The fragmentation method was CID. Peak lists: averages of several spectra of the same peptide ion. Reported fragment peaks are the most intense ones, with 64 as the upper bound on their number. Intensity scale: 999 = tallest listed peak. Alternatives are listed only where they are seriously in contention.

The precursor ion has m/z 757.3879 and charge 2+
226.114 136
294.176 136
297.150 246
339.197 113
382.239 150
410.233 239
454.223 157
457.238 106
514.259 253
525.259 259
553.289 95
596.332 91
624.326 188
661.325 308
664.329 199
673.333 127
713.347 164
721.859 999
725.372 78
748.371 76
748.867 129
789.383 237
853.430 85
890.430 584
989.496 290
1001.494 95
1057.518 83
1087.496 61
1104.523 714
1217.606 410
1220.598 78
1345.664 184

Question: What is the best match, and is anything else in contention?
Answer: APQIDVTQFGYFK
Confidence in the match: 99%
Also possible: none

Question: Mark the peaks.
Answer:
294.176 y2+
457.238 y3+
514.259 y4+
661.325 y5+
789.383 y6+
890.430 y7+
989.496 y8+
1104.523 y9+
1217.606 y10+
1345.664 y11+
673.333 y11++
721.859 y12++
297.150 b3+
410.233 b4+
525.259 b5+
624.326 b6+
725.372 b7+
853.430 b8+
1057.518 b10+
1087.496 y9-NH3+
664.329 y11-H2O++
713.347 y12-NH3++
382.239 a4+
596.332 a6+
748.371 precursor-H2O++
748.867 precursor-NH3++
226.114 int PQ
339.197 int PQI
454.223 int PQID
553.289 int PQIDV

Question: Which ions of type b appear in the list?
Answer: b3, b4, b5, b6, b7, b8 and b10.

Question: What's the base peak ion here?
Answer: The identity of the m/z 721.859 peak is y12++: the last 12 residues (PQIDVTQFGYFK), charge 2+.

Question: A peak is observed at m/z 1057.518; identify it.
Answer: m/z 1057.518 is identified as b10+, representing the first 10 residues (APQIDVTQFG), charge 1+.